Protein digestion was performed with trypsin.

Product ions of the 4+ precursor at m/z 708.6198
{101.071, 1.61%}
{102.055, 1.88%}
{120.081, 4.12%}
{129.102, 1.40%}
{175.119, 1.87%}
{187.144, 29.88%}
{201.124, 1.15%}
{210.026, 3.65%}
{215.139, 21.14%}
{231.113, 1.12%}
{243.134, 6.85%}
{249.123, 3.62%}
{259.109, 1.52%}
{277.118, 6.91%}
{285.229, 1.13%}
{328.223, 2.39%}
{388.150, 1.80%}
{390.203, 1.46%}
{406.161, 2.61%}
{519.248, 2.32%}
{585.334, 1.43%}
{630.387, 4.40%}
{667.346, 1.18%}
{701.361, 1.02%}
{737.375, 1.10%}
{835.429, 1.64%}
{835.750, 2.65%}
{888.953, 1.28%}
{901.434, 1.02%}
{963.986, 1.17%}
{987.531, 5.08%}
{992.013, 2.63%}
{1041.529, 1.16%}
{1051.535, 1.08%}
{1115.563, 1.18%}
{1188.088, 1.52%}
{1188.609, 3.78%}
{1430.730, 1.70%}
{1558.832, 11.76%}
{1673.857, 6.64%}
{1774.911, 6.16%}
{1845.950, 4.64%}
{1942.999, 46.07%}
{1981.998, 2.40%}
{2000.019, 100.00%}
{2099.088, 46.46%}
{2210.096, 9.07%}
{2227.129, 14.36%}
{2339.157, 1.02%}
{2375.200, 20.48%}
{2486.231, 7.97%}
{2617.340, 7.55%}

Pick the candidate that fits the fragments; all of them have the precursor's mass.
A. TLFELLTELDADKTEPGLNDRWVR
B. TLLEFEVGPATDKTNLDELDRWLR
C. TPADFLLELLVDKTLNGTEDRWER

B. Matched b and y ions: 3 for A, 17 for B and 1 for C.

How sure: 99%
Peaks accounted for: 2000.019 = y17, 2099.088 = y18, 1942.999 = y16, 187.144 = a2, 215.139 = b2, 2375.200 = y20, 1558.832 = y12, 2486.231 = y21-H2O, 2617.340 = y22, 277.118 = int. EF, 243.134 = int. LE, 1673.857 = y13, 1774.911 = y14, 987.531 = y7, 1845.950 = y15, 630.387 = y4, 120.081 = F immonium, 249.123 = int. EF-CO, 406.161 = int. EFE, 1981.998 = y17-H2O, 328.223 = b3, 519.248 = int. LEFE, 102.055 = E immonium, 175.119 = y1, 388.150 = int. EFE-H2O, 1430.730 = y11, 259.109 = int. EF-H2O, 390.203 = int. LEF, 667.346 = y17 3+, 1041.529 = y18-NH3 2+, 701.361 = b13 2+